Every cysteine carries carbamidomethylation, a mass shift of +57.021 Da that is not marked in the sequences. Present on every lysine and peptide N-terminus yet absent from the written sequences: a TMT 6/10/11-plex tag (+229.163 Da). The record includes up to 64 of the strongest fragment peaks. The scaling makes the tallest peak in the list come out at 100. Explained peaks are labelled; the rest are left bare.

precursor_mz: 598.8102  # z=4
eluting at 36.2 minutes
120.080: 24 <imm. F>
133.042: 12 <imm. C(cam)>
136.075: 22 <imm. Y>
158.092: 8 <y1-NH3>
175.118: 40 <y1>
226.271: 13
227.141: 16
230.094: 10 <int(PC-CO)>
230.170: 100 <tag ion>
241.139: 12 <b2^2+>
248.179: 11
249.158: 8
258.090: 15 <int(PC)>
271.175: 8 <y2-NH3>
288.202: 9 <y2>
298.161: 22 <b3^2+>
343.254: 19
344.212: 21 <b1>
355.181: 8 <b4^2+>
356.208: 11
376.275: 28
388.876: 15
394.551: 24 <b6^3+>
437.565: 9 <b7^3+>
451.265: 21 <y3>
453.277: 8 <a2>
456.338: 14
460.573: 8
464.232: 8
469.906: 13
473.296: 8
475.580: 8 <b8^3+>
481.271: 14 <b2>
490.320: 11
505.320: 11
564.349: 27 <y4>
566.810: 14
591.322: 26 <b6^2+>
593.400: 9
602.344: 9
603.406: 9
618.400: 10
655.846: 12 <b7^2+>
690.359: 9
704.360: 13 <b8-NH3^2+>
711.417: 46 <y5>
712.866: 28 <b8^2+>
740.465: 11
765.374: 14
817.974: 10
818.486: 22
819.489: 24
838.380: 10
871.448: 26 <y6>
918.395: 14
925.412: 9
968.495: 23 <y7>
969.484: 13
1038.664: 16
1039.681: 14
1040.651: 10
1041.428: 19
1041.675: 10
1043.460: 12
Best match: NHNNKDENPCFLYLR [0.99]
Elemental formula: C99[13C]8H164N28[15N]2O30S | Theoretical neutral mass: 2391.2159 Da | Precursor mass error: -1.8 ppm | Explained intensity: 57% | Source protein: ATPase PAAT (PAAT, Q9H8K7) | Species: Homo sapiens | Order not fixed by the main ion series: K5-D6

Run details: Species of origin: Homo sapiens. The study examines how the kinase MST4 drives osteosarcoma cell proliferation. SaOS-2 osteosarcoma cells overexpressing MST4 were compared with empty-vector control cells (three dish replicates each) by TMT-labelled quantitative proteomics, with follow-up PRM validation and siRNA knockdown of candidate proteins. Recorded for this sample: strain: SaOS-2; material: osteosarcoma cells; tmt mix: MST4 overexpression and empty vector control, three replicates each. Proteins were cut into peptides with trypsin. Which instrument and fragmentation? Orbitrap Fusion and HCD.